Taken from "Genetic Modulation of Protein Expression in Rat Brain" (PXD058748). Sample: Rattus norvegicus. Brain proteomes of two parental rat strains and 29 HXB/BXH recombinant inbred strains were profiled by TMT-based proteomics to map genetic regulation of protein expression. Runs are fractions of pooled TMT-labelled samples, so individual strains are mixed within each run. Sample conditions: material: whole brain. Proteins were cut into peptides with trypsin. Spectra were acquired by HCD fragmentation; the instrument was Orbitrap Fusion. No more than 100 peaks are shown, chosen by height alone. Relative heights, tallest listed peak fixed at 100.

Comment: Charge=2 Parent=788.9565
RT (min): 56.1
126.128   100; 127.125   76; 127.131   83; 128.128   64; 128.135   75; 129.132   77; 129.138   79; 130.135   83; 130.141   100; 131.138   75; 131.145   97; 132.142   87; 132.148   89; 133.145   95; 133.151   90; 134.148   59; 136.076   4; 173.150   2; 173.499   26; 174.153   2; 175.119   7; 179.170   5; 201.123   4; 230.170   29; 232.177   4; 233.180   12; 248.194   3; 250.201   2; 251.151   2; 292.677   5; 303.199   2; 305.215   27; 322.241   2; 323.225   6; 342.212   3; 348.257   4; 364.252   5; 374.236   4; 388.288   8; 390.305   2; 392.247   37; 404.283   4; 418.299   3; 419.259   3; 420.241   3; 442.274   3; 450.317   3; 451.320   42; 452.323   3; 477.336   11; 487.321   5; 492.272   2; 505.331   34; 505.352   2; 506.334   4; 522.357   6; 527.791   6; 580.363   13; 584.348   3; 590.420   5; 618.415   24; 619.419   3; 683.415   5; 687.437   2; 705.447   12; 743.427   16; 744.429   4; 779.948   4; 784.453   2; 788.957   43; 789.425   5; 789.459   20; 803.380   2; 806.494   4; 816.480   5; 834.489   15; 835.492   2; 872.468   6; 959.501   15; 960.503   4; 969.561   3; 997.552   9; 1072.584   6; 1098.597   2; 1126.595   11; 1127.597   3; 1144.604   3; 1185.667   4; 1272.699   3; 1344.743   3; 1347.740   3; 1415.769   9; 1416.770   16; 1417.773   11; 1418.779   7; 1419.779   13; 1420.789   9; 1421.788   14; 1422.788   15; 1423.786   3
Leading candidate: (tmtpro)-SIISEYEK(tmtpro)
Conf.: very high
Formula: C59[13C]14H119N11[15N]4O22 | Matched intensity: 86% | Organism: Rattus norvegicus | Precursor neutral mass: 1575.898 Da
Identified fragments: 451.320 (y1) | 580.363 (y2) | 743.427 (y3) | 872.468 (y4) | 959.501 (y5) | 1072.584 (y6) | 1185.667 (y7) | 392.247 (b1) | 505.331 (b2) | 618.415 (b3) | 705.447 (b4) | 834.489 (b5) | 997.552 (b6) | 1126.595 (b7) | 527.791 (y6-H2O²⁺) | 487.321 (b2-H2O) | 687.437 (b4-H2O) | 816.480 (b5-H2O) | 364.252 (a1) | 477.336 (a2) | 590.420 (a3) | 806.494 (a5) | 969.561 (a6) | 1098.597 (a7) | 779.948 (parent-H2O²⁺) | 788.957 (parent²⁺) | 201.123 (IS internal) | 136.076 (imm. Y) | 305.215 (whole tag) | 126.128 (reporter ion) | 127.125 (reporter ion) | 127.131 (reporter ion) | 128.128 (reporter ion) | 128.135 (reporter ion) | 129.132 (reporter ion) | 129.138 (reporter ion) | 130.135 (reporter ion) | 130.141 (reporter ion) | 131.138 (reporter ion) | 131.145 (reporter ion) | 132.142 (reporter ion) | 132.148 (reporter ion) | 133.145 (reporter ion) | 133.151 (reporter ion) | 134.148 (reporter ion) | 452.323 (y1 13C) | 506.334 (b2 13C) | 619.419 (b3 13C) | 744.429 (y3 13C) | 789.459 (parent²⁺ 13C) | 835.492 (b5 13C) | 960.503 (y5 13C) | 1127.597 (b7 13C)